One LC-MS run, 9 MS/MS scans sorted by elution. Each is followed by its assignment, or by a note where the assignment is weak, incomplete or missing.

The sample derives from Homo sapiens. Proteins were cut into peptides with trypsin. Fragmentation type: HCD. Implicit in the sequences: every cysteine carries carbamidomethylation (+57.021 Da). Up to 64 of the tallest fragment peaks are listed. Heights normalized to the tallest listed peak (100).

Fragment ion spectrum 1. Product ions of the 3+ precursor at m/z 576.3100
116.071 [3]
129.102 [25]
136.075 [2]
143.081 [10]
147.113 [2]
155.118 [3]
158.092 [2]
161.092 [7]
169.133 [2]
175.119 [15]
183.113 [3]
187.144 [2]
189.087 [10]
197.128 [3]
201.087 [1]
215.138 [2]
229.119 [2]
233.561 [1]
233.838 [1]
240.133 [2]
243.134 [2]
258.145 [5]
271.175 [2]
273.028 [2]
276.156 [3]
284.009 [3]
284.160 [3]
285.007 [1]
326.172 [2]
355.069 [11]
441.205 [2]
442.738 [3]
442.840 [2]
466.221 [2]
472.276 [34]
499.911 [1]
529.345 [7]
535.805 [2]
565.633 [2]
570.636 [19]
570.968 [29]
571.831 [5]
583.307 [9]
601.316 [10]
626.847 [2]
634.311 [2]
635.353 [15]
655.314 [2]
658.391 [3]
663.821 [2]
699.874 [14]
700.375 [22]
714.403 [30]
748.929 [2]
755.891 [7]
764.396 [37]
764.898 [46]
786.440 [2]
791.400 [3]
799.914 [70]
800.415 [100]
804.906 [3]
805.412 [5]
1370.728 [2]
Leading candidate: KAEEQAQRQEQLLR 0.99
Explained peaks: y1-NH3 158.092, y1 175.119, b2-NH3 183.113, y2-NH3 271.175, y4 529.345, y8++ 535.805, parent-NH3+++ 570.636, parent-NH3+++ isotope 570.968, y10++ 635.353, b11-NH3++ 655.314, y5 658.391, b11++ 663.821, y11++ 699.874, y11++ isotope 700.375, y12++ 764.396, y12++ isotope 764.898, y6 786.440, y13-NH3++ 791.400, y13++ 799.914, y13++ isotope 800.415

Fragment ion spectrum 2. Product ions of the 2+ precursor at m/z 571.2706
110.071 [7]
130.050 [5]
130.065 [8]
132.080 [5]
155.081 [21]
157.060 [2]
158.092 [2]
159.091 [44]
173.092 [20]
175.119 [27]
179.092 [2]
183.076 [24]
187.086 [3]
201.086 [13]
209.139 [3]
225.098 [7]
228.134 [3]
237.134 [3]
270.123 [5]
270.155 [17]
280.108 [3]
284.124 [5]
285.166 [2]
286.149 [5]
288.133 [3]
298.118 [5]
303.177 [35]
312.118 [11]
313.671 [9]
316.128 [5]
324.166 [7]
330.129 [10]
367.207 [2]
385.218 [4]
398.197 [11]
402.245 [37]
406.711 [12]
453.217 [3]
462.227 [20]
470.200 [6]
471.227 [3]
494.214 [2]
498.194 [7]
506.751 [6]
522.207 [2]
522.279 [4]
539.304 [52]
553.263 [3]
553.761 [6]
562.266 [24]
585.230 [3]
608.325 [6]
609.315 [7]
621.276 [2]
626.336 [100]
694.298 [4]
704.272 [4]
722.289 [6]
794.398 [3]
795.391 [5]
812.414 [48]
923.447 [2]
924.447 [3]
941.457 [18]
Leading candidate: EAEWSHVQR 0.99
Explained peaks: immonium H 110.071, y1-NH3 158.092, immonium W 159.091, a2 173.092, y1 175.119, b2-H2O 183.076, b2 201.086, internal HV-CO 209.139, internal SH 225.098, internal VQ 228.134, internal HV 237.134, y4++ 270.155, y2-H2O 285.166, y2-NH3 286.149, internal EW-CO 288.133, internal EW-H2O 298.118, y2 303.177, b3-H2O 312.118, y5++ 313.671, internal EW 316.128, internal SHV 324.166, b3 330.129, y3-NH3 385.218, y6-NH3++ 398.197, y3 402.245, y6++ 406.711, y7-H2O++ 462.227, b4-H2O 498.194, y8++ 506.751, y4-NH3 522.279, y4 539.304, parent-H2O++ 562.266, b5-H2O 585.230, y5-H2O 608.325, y5-NH3 609.315, y5 626.336, b6-H2O 722.289, y6-H2O 794.398, y6-NH3 795.391, y6 812.414, y7-H2O 923.447, y7 941.457

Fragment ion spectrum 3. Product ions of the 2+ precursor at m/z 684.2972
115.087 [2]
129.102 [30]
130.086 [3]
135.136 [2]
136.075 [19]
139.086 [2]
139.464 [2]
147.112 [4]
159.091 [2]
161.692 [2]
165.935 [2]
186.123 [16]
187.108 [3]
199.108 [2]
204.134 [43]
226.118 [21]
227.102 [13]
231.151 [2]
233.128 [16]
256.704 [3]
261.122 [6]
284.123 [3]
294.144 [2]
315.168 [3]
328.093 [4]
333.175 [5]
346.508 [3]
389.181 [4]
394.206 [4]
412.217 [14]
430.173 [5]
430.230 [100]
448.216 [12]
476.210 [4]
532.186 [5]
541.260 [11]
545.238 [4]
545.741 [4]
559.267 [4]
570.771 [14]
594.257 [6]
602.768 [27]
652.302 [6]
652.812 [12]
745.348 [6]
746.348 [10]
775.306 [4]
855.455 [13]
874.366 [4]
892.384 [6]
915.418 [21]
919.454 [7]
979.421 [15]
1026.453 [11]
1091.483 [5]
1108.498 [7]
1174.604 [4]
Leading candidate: YPQSM[Oxidation]WEPEGK 0.99
Explained peaks: y1-H2O 129.102, y1-NH3 130.086, immonium Y 136.075, y1 147.112, immonium W 159.091, y2-H2O 186.123, y2-NH3 187.108, internal EP-CO 199.108, y2 204.134, internal PQ 226.118, internal EP 227.102, a2 233.128, b2 261.122, internal PEG 284.123, y3-H2O 315.168, y3 333.175, b3 389.181, y4-H2O 412.217, y4 430.230, a4 448.216, b4 476.210, y5-H2O 541.260, y9-H2O++ 545.238, y9-H2O++ isotope 545.741, y5 559.267, y10-CH4SO++ 570.771, y10-NH3++ 594.257, y10++ 602.768, parent-CH4SO++ 652.302, y6 745.348, internal PQSM[Oxidation]WE 775.306, y7-H2O 874.366, y7 892.384, y8-CH4SO 915.418, y8 979.421

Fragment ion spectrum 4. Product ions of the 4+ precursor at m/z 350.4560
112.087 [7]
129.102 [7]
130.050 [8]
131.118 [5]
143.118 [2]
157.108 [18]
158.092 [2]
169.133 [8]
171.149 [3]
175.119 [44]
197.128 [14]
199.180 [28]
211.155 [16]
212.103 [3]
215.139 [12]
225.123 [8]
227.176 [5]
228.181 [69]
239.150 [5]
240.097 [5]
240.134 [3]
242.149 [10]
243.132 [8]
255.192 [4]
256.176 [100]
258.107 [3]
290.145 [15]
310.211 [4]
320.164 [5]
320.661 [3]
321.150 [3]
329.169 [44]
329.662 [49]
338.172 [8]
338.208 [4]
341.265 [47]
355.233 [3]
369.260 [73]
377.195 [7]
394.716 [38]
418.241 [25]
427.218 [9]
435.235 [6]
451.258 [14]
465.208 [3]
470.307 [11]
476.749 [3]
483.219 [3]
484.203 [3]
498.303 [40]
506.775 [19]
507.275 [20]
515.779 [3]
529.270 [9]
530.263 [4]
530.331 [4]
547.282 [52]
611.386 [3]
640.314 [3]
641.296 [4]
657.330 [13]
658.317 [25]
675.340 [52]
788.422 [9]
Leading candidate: RVLELIQEKDR 0.99
Explained peaks: immonium R-NH3 112.087, y1-H2O 157.108, y1-NH3 158.092, y1 175.119, internal LI-CO 199.180, internal LE-CO 215.139, internal LE-H2O 225.123, internal LI 227.176, a2 228.181, b2-NH3 239.150, internal QE-H2O 240.097, internal IQ 242.149, internal LE 243.132, b2 256.176, internal QE 258.107, y2 290.145, y5-H2O++ 329.169, y5-NH3++ 329.662, y5++ 338.172, a3 341.265, internal LIQ 355.233, b3 369.260, y6++ 394.716, y3 418.241, y7++ 451.258, a4 470.307, b4 498.303, y8-H2O++ 506.775, y8-H2O++ isotope 507.275, y8++ 515.779, y4-H2O 529.270, y4 547.282, b5 611.386, y5-H2O 657.330, y5-NH3 658.317, y5 675.340, y6 788.422

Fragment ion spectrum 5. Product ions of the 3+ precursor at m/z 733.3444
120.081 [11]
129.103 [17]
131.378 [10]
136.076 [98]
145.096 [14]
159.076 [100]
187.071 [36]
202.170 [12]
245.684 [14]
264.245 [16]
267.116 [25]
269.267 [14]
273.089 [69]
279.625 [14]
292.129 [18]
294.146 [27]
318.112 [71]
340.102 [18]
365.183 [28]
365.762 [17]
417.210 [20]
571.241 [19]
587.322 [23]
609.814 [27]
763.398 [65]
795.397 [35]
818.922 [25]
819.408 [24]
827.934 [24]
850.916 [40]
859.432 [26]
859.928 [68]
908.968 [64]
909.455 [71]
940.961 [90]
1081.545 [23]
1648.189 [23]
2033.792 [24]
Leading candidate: DAMYQEELGGQRDLVQAM[Oxidation]K 0.90
Explained peaks: y1-H2O 129.103, immonium Y 136.076, a2 159.076, b2 187.071, internal YQ 292.129, y2 294.146, b3 318.112, y3 365.183, y11++ 609.814, y14-CH4SO++ 763.398, y14++ 795.397, y15-NH3++ 850.916, y15++ 859.432, y16++ 940.961

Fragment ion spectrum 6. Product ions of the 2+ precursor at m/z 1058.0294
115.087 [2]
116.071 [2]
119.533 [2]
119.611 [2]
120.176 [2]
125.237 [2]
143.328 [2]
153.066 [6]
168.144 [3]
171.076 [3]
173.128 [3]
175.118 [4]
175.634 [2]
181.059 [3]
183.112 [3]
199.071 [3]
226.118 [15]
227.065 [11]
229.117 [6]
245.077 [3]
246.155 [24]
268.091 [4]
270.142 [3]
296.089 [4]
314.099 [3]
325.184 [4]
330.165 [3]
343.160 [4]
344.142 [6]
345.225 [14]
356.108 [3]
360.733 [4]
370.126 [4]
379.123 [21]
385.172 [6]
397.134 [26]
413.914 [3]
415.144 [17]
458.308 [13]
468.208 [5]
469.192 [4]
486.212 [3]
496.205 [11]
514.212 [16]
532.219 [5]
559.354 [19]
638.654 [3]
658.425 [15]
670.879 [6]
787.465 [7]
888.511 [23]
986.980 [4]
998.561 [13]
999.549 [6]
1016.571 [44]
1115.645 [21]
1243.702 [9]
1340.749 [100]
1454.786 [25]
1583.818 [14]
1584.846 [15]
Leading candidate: EDSTVENPQVQTEVTLVAR 0.99
Explained peaks: y1 175.118, internal PQ 226.118, b2-H2O 227.065, internal VE 229.117, b2 245.077, y2 246.155, b3-H2O 314.099, internal PQV 325.184, internal TVE 330.165, internal VEN 343.160, y3 345.225, b4-H2O 415.144, y4 458.308, b5-H2O 514.212, b5 532.219, y5 559.354, y6 658.425, y12++ 670.879, y7 787.465, y8 888.511, y9-H2O 998.561, y9-NH3 999.549, y9 1016.571, y10 1115.645, y11 1243.702, y12 1340.749, y13 1454.786, y14 1583.818

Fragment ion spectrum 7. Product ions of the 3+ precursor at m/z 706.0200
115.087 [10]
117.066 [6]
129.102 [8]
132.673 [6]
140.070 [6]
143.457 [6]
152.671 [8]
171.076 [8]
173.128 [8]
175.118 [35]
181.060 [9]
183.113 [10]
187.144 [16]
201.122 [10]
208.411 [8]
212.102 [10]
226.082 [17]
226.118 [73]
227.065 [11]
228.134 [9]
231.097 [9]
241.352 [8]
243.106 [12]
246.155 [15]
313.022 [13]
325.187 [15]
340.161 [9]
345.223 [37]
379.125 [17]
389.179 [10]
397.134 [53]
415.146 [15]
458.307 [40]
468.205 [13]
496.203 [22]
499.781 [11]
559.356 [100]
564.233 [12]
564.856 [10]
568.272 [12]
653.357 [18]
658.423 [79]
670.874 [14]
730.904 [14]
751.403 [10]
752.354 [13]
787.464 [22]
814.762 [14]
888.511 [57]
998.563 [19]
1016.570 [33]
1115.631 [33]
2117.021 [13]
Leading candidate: EDSTVENPQVQTEVTLVAR picked at isotope +1 0.65; EDSTVEN[Deamidated]PQVQTEVTLVAR 0.25
Either deamidation, or the instrument picked a heavier isotope.
Explained peaks (top candidate): internal TV-CO 173.128, y1 175.118, internal TV-H2O 183.113, internal TV 201.122, internal NP 212.102, internal PQ 226.118, b2-H2O 227.065, internal QV 228.134, internal TE 231.097, y2 246.155, internal PQV 325.187, internal NPQ 340.161, y3 345.223, b4-H2O 415.146, y4 458.307, y9-H2O++ 499.781, y5 559.356, y6 658.423, y12++ 670.874, y7 787.464, y8 888.511, y9-H2O 998.563, y9 1016.570, y10 1115.631

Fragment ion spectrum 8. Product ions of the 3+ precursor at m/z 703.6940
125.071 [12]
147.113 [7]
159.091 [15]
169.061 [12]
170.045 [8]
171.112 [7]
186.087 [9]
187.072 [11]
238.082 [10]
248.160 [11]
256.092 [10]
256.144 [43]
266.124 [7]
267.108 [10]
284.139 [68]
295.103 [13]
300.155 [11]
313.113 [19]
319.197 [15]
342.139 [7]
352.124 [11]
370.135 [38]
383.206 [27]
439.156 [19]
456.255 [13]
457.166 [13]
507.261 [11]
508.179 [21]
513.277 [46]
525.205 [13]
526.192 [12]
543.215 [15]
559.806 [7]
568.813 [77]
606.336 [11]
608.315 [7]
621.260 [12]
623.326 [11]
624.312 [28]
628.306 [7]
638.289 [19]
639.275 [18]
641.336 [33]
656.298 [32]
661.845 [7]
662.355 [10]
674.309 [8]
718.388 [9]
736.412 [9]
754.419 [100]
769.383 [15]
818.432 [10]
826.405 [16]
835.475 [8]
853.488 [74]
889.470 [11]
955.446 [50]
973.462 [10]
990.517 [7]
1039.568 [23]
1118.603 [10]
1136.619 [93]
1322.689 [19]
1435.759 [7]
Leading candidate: QGSGGSSILGEPWVLQGHATK 0.99
Explained peaks: y1 147.113, immonium W 159.091, b2-NH3 169.061, internal LG 171.112, b2 186.087, internal GE 187.072, y2 248.160, b3-NH3 256.092, internal PW-CO 256.144, internal GHA 266.124, internal PW 284.139, internal LGE 300.155, b4-NH3 313.113, y3 319.197, b5-NH3 370.135, internal PWV 383.206, y4 456.255, b6-NH3 457.166, y5 513.277, b7-H2O 543.215, y10-H2O++ 559.806, y10++ 568.813, y6-H2O 623.326, y6-NH3 624.312, y6 641.336, b8-H2O 656.298, y12++ 661.845, b8 674.309, y13++ 718.388, y7-H2O 736.412, y7 754.419, b9-H2O 769.383, b10-H2O 826.405, y8-H2O 835.475, y8 853.488, b11-H2O 955.446, b11 973.462, y9 1039.568, y10-H2O 1118.603, y10 1136.619, y12 1322.689, y13 1435.759

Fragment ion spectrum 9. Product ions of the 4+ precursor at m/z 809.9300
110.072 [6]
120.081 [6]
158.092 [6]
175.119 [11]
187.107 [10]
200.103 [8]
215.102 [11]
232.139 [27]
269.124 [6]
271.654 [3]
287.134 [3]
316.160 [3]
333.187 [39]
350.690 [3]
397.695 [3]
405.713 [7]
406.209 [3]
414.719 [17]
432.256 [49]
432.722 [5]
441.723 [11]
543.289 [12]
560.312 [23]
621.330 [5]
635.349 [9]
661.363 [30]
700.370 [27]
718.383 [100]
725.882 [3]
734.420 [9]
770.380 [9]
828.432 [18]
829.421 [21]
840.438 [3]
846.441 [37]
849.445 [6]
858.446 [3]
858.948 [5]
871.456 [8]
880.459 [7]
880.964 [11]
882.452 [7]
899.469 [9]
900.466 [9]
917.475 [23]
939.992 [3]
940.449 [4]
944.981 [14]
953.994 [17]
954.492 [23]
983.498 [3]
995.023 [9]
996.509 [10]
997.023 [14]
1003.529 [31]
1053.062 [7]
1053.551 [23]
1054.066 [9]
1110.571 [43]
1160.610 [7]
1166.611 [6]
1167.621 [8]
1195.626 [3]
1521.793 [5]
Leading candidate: IDLGVHVDGFIANVAHTFVVDVAQGTQVTGR picked at isotope +1 0.90
Explained peaks: immonium H 110.072, immonium F 120.081, y1-NH3 158.092, y1 175.119, internal VD-CO 187.107, internal AQ 200.103, internal VD 215.102, y2 232.139, internal QGT-H2O 269.124, y5-H2O++ 271.654, internal QGT 287.134, y3-NH3 316.160, y3 333.187, y7-H2O++ 350.690, y8-H2O++ 414.719, y4 432.256, y5-NH3 543.289, y5 560.312, b6 635.349, y6 661.363, y7-H2O 700.370, y7 718.383, b14++ 725.882, b7 734.420, y8-H2O 828.432, y8-NH3 829.421, y8 846.441, b8 849.445, b17-H2O++ 871.456, b17++ 880.459, b17++ isotope 880.964, y9-H2O 899.469, y9-H2O isotope 900.466, y9 917.475, b18-H2O++ 944.981, b18++ 953.994, b18++ isotope 954.492, b19-NH3++ 995.023, b19++ 1003.529, b20++ 1053.062, b21++ 1110.571, b11 1166.611, b11 isotope 1167.621, b23++ 1195.626, b15 1521.793